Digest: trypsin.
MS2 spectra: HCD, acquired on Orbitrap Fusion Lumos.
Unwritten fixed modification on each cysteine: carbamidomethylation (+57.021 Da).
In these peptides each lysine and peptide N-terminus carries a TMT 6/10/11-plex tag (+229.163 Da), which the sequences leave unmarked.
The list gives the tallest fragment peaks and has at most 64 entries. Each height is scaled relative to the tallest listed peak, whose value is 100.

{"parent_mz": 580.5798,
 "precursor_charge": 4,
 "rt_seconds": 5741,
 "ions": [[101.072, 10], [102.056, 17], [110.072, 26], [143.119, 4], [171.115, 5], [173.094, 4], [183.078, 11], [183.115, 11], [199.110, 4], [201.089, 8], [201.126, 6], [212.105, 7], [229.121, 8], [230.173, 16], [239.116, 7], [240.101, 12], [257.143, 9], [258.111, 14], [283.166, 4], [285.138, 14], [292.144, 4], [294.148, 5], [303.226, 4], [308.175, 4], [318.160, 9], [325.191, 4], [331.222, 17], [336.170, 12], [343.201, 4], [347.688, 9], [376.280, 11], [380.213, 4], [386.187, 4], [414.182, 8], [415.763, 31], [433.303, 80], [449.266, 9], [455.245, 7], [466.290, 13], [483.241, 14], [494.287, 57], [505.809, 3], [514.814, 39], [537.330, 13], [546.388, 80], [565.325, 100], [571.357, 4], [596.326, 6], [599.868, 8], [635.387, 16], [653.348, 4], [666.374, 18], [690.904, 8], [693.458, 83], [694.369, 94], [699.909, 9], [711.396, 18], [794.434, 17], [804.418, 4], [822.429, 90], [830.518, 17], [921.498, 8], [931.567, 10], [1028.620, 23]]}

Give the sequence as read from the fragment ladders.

Precursor (4+) at m/z 580.5798: neutral mass 2318.290 Da.

y ions, from the C-terminus, starting at water plus a proton (19.018):
y1 376.280: +357.262 = K(+229.16)
y2 433.303: +57.023 = G
y3 546.388: +113.085 = L/I
y4 693.458: +147.070 = F
y5 830.518: +137.060 = H
y6 931.567: +101.049 = T
y7 1028.620: +97.053 = P
Subtracting the last y ion from MH+: 1290.68 = an unresolved gap

b ions in order from the N-terminus, measured from a proton (1.007):
b1 331.222: +330.215 = T with the terminal +229.16
b2 494.287: +163.065 = Y
b3 565.325: +71.038 = A
b4 694.369: +129.044 = E
b5 822.429: +128.060 = Q
b6 921.498: +99.069 = V

The complement of y 1028.620 lies 370.19 from b 921.498: an unresolved gap

So far the sequence reads TYAEQV[gap 370.19]PTHFLGK, with masses in place of the unread parts. Each L may be isoleucine.

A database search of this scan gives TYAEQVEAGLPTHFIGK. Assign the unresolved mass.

- EAGL: calculated 370.185, observed 370.19
Calculated mass 2318.268 Da; observed 2318.290 Da.

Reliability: 99%
Peak labels:
- y1, 376.28
- y2, 433.30
- y3, 546.39
- y4, 693.46
- y5, 830.52
- y5^2+, 415.76
- y6, 931.57
- y6^2+, 466.29
- y7, 1028.62
- y7^2+, 514.81
- y8^2+, 571.36
- y9^2+, 599.87
- y10^2+, 635.39
- y11^2+, 699.91
- b1, 331.22
- b2, 494.29
- b3, 565.33
- b4, 694.37
- b5, 822.43
- b6, 921.50
- y7-H2O^2+, 505.81
- y11-H2O^2+, 690.90
- b5-H2O, 804.42
- a1, 303.23
- a3, 537.33
- a4, 666.37
- a5, 794.43
- internal-GL-CO, 143.12
- internal-GL, 171.12
- internal-AE-CO, 173.09
- internal-AE-H2O, 183.08
- internal-PT, 199.11
- internal-AE, 201.09
- internal-VE-CO, 201.13
- internal-VE, 229.12
- internal-TH, 239.12
- internal-EQ-H2O, 240.10
- internal-HF-CO, 257.14
- internal-EQ, 258.11
- internal-HF, 285.14
- internal-PTH-H2O, 318.16
- internal-PTH, 336.17
- internal-THF, 386.19
- internal-HFIG, 455.25
- internal-PTHF, 483.24
- internal-PTHFI, 596.33
- internal-PTHFIG, 653.35
- Q immonium, 101.07
- E immonium, 102.06
- H immonium, 110.07
- intact tag, 230.17